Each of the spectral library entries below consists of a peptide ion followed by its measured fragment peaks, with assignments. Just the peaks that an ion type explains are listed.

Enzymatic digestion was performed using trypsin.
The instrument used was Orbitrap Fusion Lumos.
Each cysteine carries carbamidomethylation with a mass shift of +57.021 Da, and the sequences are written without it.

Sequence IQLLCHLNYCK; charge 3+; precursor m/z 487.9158
129.102 | 10 "y1-H2O+",
130.086 | 7 "y1-NH3+",
133.043 | 18 "immonium C(cam)",
136.076 | 8 "immonium Y",
147.112 | 12 "y1+",
199.180 | 16 "int. LL-CO",
214.155 | 14 "a2+",
224.139 | 4 "b2-H2O+",
225.123 | 13 "b2-NH3+",
227.175 | 5 "int. LL",
242.150 | 27 "b2+",
251.150 | 5 "int. HL",
270.102 | 4 "int. CH-CO",
289.133 | 5 "y2-H2O+",
290.118 | 4 "y2-NH3+",
298.097 | 14 "int. CH",
307.144 | 34 "y2+",
324.101 | 4 "int. YC",
355.234 | 7 "b3+",
365.193 | 5 "int. HLN",
387.205 | 4 "int. LLC",
411.181 | 16 "int. LCH",
470.207 | 17 "y3+",
524.264 | 7 "int. LLCH",
525.225 | 9 "int. CHLN",
528.256 | 6 "int. HLNY",
567.223 | 7 "y4-NH3+",
584.250 | 39 "y4+",
697.333 | 40 "y5+",
748.383 | 10 "b6-NH3+",
834.396 | 75 "y6+",
977.404 | 22 "y7-NH3+",
994.426 | 100 "y7+",
1107.512 | 49 "y8+",
1220.588 | 31 "y9+",
1331.626 | 50 "y10-NH3+"
Estimated probability: 0.99

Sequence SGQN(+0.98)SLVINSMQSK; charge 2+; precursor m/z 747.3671
129.102 | 16 "y1-H2O+",
145.060 | 26 "b2+",
147.112 | 17 "y1+",
234.145 | 28 "y2+",
273.119 | 27 "b3+",
298.140 | 44 "int. N(+0.98)SL-H2O",
315.165 | 17 "int. INS",
316.150 | 21 "int. N(+0.98)SL",
333.123 | 15 "int. NSM",
344.191 | 26 "y3-H2O+",
345.176 | 40 "y3-NH3+",
347.139 | 14 "int. SMQ",
362.203 | 39 "y3+",
388.145 | 20 "b4+",
415.218 | 17 "int. N(+0.98)SLV",
493.243 | 31 "y4+",
570.253 | 17 "b6-H2O+",
580.274 | 75 "y5+",
611.313 | 20 "y11++",
677.289 | 15 "y6-NH3+",
694.317 | 58 "y6+",
807.396 | 100 "y7+",
906.468 | 70 "y8+",
1019.558 | 17 "y9+",
1106.584 | 17 "y10+",
1221.607 | 29 "y11+"
Estimated probability: 0.99

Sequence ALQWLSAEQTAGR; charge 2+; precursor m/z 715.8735
157.133 | 14 "a2+",
175.119 | 20 "y1+",
185.128 | 14 "b2+",
313.187 | 17 "b3+",
661.325 | 12 "y6+",
732.365 | 29 "y7+",
819.394 | 100 "y8+",
932.476 | 59 "y9+",
1118.560 | 50 "y10+",
1229.597 | 37 "y11-NH3+"
Estimated probability: 0.99